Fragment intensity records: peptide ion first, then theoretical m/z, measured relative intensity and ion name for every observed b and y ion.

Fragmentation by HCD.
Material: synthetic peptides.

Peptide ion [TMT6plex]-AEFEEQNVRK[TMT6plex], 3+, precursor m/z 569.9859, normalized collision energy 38
301.207 : 27 "b1"
316.226 : 9 "y3++"
373.248 : 5 "y4++"
376.276 : 100 "y1"
430.250 : 55 "b2"
437.277 : 100 "y5++"
501.798 : 68 "y6++"
566.320 : 10 "y7++"
577.318 : 49 "b3"
639.854 : 33 "y8++"
666.841 : 16 "b9++"
704.375 : 38 "y9++"
706.361 : 89 "b4"
835.404 : 47 "b5"
963.462 : 14 "b6"
1077.505 : 12 "b7"

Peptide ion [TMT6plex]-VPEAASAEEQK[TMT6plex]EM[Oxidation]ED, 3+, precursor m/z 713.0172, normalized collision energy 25
263.087 : 11 "y2"
329.239 : 8 "b1"
410.123 : 23 "y3"
512.745 : 8 "y6++"
539.165 : 14 "y4"
555.334 : 4 "b3"
577.266 : 7 "y7++"
626.371 : 15 "b4"
677.306 : 3 "y9++"
697.408 : 28 "b5"
720.822 : 4 "y10++"
784.440 : 22 "b6"
799.943 : 100 "b11++"
855.477 : 26 "b7"
864.464 : 55 "b12++"
896.423 : 23 "y5"
937.982 : 25 "b13++"
984.520 : 12 "b8"
1024.482 : 13 "y6"
1113.562 : 7 "b9"
1153.524 : 10 "y7"
1282.567 : 7 "y8"

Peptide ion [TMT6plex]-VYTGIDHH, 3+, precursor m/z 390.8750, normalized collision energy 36
156.077 : 56 "y1"
293.136 : 8 "y2"
329.239 : 100 "b1"
408.163 : 9 "y3"
492.302 : 36 "b2"
578.268 : 6 "y5"
593.350 : 10 "b3"
650.371 : 13 "b4"